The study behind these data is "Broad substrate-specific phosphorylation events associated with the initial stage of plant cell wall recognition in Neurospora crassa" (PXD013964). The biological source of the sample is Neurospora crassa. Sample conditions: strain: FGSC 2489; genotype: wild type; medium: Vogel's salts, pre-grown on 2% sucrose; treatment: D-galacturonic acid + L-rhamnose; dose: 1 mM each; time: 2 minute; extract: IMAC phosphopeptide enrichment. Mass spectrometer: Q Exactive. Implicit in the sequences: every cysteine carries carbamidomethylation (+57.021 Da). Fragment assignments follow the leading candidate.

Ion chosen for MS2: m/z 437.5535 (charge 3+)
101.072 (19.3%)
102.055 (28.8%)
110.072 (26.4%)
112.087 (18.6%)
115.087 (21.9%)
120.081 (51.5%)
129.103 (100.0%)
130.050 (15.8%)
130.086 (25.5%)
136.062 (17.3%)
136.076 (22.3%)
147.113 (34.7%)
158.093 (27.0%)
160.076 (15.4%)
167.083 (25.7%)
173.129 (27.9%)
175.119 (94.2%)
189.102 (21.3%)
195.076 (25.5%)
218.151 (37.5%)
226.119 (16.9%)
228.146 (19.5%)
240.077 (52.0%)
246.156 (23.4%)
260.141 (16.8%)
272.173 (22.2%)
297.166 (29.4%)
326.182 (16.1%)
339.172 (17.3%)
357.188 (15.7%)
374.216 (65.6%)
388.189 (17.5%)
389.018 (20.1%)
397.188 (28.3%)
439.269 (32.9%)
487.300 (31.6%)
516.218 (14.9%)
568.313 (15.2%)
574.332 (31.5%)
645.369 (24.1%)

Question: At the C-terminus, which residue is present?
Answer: Arginine, symbol R.

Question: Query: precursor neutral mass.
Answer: 1309.639 Da = 3 × (m/z − 1.00728).

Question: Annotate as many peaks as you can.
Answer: y1 +R at 175.119, y2 +A at 246.156, y3 +Q at 374.216, y4 +I at 487.300, y5 +S at 574.332, y6 +A at 645.369, y1-NH3 at 158.093, y2-H2O at 228.146, y3-NH3 at 357.188, b3-H3PO4 at 326.182, b4-H3PO4 at 439.269, b5-H3PO4 at 568.313, immonium Q at 101.072, immonium E at 102.055, immonium R-NH3 at 112.087

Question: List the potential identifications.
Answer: KS[+79.9663]QLEASIQAR
Estimated confidence: almost certain

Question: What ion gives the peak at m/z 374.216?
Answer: At m/z 374.216 the ion is y3, which denotes the last 3 residues (QAR), charge 1+.